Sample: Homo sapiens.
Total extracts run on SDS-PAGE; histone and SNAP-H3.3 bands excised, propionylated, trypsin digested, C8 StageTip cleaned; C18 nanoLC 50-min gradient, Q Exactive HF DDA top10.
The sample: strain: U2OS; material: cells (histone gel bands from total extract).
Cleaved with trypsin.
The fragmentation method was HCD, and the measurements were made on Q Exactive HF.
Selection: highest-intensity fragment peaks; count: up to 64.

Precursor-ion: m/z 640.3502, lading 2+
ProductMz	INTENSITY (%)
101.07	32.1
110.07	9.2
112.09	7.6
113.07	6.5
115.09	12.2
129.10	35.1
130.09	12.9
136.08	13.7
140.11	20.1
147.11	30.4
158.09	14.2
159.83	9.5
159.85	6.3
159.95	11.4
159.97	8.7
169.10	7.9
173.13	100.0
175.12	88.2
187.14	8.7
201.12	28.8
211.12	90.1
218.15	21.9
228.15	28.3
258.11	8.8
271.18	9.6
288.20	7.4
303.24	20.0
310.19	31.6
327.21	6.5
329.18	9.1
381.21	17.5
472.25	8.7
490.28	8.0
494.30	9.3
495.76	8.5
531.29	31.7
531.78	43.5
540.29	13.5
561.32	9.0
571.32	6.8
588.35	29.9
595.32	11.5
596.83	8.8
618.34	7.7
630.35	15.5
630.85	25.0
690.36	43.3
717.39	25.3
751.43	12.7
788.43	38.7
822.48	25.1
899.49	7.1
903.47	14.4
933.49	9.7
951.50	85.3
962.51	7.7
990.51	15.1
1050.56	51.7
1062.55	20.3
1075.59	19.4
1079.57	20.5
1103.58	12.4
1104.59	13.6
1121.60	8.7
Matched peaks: imm. Q at 101.07 | y1-H2O at 129.10 | y1-NH3 at 130.09 | imm. Y at 136.08 | y1 at 147.11 | a2 at 173.13 | b2 at 201.12 | y2 at 218.15 | b3 at 329.18 | y3 at 381.21 | y4 at 494.30 | y9-H2O++ at 531.29 | b9++ at 531.78 | y9++ at 540.29 | y10++ at 596.83 | y6 at 751.43 | y7 at 822.48 | b8 at 899.49 | y8-H2O at 933.49 | b9 at 1062.55 | y9 at 1079.57
Matches:
1. SLQEAEKLYAK (confident)
PTMs: none
Calculated mass: 1278.6820 Da
Error: +3.0 ppm
Bond coverage: 9 of 10
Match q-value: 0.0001
Species: Homo sapiens
Neutral mass: 1278.686 Da
Residues the ladder does not order: E6-K7